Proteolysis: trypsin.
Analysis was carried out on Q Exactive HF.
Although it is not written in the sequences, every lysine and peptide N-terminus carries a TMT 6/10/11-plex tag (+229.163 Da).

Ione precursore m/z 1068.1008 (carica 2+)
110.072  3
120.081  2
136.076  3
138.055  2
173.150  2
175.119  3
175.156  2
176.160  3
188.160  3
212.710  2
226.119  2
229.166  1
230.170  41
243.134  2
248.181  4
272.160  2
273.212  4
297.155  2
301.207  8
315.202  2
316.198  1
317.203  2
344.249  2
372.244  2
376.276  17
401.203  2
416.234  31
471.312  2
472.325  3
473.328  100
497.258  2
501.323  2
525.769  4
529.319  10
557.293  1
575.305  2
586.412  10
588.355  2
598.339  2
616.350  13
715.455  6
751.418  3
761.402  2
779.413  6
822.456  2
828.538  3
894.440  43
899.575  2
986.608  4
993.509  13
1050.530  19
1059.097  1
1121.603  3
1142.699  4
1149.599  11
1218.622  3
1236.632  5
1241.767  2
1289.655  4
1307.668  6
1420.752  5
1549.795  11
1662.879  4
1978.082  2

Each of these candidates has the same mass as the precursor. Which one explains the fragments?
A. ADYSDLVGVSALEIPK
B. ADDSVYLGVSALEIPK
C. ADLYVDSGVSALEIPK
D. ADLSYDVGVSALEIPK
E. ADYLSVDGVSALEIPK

Selected: D, ADLSYDVGVSALEIPK. Matched b and y ions by option: 20 for A, 18 for B, 19 for C, 23 for D and 19 for E.

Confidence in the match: 99%
Marked peaks: [(136.076, "Imm-Y"), (230.170, "whole tag"), (243.134, "LE internal"), (272.160, "SAL internal"), (273.212, "a1"), (301.207, "b1"), (376.276, "y1"), (401.203, "SALE internal"), (416.234, "b2"), (473.328, "y2"), (501.323, "a3"), (529.319, "b3"), (586.412, "y3"), (588.355, "a4"), (598.339, "b4-H2O"), (616.350, "b4"), (715.455, "y4"), (751.418, "a5"), (761.402, "b5-H2O"), (779.413, "b5"), (828.538, "y5"), (894.440, "b6"), (899.575, "y6"), (986.608, "y7"), (993.509, "b7"), (1050.530, "b8"), (1059.097, "precursor-H2O²⁺"), (1121.603, "a9"), (1142.699, "y9"), (1149.599, "b9"), (1218.622, "b10-H2O"), (1236.632, "b10"), (1241.767, "y10"), (1289.655, "b11-H2O"), (1307.668, "b11"), (1420.752, "b12"), (1549.795, "b13"), (1662.879, "b14")]